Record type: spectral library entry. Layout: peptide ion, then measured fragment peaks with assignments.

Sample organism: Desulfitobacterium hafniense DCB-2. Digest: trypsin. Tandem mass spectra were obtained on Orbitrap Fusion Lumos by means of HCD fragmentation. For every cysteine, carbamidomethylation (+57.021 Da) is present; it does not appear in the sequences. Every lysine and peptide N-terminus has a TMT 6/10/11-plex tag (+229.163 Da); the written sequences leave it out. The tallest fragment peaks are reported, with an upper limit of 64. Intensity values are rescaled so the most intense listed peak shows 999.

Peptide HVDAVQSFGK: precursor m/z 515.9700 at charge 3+
101.072 / 84 = imm. Q
120.082 / 237 = imm. F
143.120 / 33
170.095 / 28
170.123 / 21
171.079 / 32
173.152 / 18
175.159 / 15
176.162 / 31
180.079 / 19
181.063 / 24
184.121 / 28 = b1++
187.074 / 13 = internal-DA
188.105 / 22 = internal-QS-CO
188.162 / 15
198.090 / 87 = internal-QS-H2O
199.074 / 36
207.116 / 128 = internal-SF-CO
215.106 / 14 = internal-VD
216.101 / 34 = internal-QS
228.137 / 25 = internal-VQ
230.173 / 284 = intact tag
233.656 / 23 = b2++
235.111 / 12 = internal-SF
255.177 / 20
286.144 / 14 = internal-VDA
290.669 / 20
290.691 / 29 = y3++
291.170 / 999 = b3++
300.138 / 26
303.686 / 48
312.692 / 38
326.689 / 594 = b4++
339.239 / 52 = a1+
353.221 / 73
362.227 / 95
367.235 / 361 = b1+
376.224 / 41 = b5++
376.281 / 154 = y1+
380.227 / 19
384.738 / 14
389.232 / 67 = y5-H2O++
432.301 / 18
433.304 / 929 = y2+
438.309 / 22 = a2+
440.255 / 16 = b6++
466.305 / 110 = b2+
474.766 / 11 = b7-H2O++
483.332 / 20
580.374 / 281 = y3+
581.333 / 642 = b3+
624.376 / 58 = a4+
649.397 / 19 = y4-H2O+
651.370 / 12
652.371 / 623 = b4+
667.407 / 369 = y4+
723.445 / 78 = a5+
751.440 / 214 = b5+
760.430 / 18
777.456 / 21 = y5-H2O+
778.441 / 98 = y5-NH3+
795.467 / 62 = y5+
879.501 / 24 = b6+
948.523 / 18 = b7-H2O+
Assignment confidence: 99%

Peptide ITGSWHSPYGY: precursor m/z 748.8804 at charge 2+
110.072 / 732 = imm. H
136.077 / 459 = imm. Y
157.099 / 156 = internal-SP-CO
159.093 / 95 = imm. W
178.251 / 381
179.095 / 77
182.083 / 108 = y1+
185.094 / 146 = internal-SP
193.099 / 56
221.094 / 124 = y2-H2O+
222.105 / 136
225.100 / 151 = internal-HS
230.172 / 327 = intact tag
233.131 / 889 = internal-PY-CO
234.105 / 68
239.105 / 123 = y2+
261.126 / 325 = internal-PY
315.262 / 190 = a1+
318.148 / 214 = internal-PYG
322.154 / 45 = internal-HSP
330.148 / 113 = internal-SPY-H2O
336.158 / 50
343.258 / 277 = b1+
348.159 / 84 = internal-SPY
400.279 / 43
402.170 / 190 = y3+
405.181 / 61 = internal-SPYG
412.155 / 72
419.746 / 55
424.740 / 83
433.744 / 58
442.257 / 438
444.306 / 170 = b2+
456.255 / 155 = b6++
476.768 / 77
484.767 / 55
485.774 / 60
490.765 / 155 = b7-H2O++
499.223 / 237 = y4+
499.771 / 301 = b7++
501.328 / 281 = b3+
525.295 / 179
539.293 / 107 = b8-H2O++
548.298 / 156 = b8++
560.366 / 277 = a4+
570.351 / 159 = b4-H2O+
588.361 / 999 = b4+
605.388 / 99
606.827 / 57
645.382 / 62
656.285 / 42
662.409 / 64
705.305 / 63 = y6-H2O+
728.434 / 73
739.872 / 62 = precursor-H2O++
746.446 / 825 = a5+
756.431 / 238 = b5-H2O+
774.441 / 944 = b5+
883.505 / 326 = a6+
911.500 / 291 = b6+
968.519 / 44
970.539 / 187 = a7+
980.520 / 55 = b7-H2O+
998.532 / 156 = b7+
Assignment confidence: 99%